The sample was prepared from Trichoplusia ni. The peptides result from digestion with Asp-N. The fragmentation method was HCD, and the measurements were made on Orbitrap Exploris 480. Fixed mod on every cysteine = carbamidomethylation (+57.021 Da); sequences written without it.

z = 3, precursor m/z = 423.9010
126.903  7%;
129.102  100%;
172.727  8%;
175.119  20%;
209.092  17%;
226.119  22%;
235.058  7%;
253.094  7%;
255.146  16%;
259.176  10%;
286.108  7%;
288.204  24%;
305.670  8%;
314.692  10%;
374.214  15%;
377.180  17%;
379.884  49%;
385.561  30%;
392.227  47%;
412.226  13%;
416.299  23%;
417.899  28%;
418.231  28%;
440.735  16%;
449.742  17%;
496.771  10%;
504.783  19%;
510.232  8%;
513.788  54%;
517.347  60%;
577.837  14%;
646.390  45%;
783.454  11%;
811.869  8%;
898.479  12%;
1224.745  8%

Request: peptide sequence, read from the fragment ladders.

The precursor is at m/z 423.9010, its charge is 3+, and its neutral mass is 1268.681 Da.

y series, C-terminal end first, starting from the mass of water plus a proton (19.018):
y1 175.119: +156.101 = R
y2 288.204: +113.085 = L/I
y3 416.299: +128.095 = K
y4 517.347: +101.048 = T
y5 646.390: +129.043 = E
y6 783.454: +137.064 = H
y7 898.479: +115.025 = D
End of the y ladder to MH+: 371.21 = an open gap

These singly charged ions give only part of the sequence: {371.21}DHETKLR. Any L could be I.

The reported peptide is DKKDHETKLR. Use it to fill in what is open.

371.21 = DKK (calculated 371.217)
The peptide's calculated mass is 1268.684 Da.

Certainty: 99%
Ions assigned:
517.347  y4
513.788  y8²⁺
392.227  y6²⁺
646.390  y5
385.561  y9³⁺
418.231  p-NH3³⁺
417.899  p-H2O³⁺
288.204  y2
416.299  y3
226.119  b2-H2O
175.119  y1
504.783  y8-H2O²⁺
377.180  b6²⁺
449.742  y7²⁺
440.735  y7-H2O²⁺
577.837  y9²⁺
898.479  y7
783.454  y6
259.176  y4²⁺
314.692  y5-H2O²⁺
510.232  int(KDHE)
253.094  int(DH)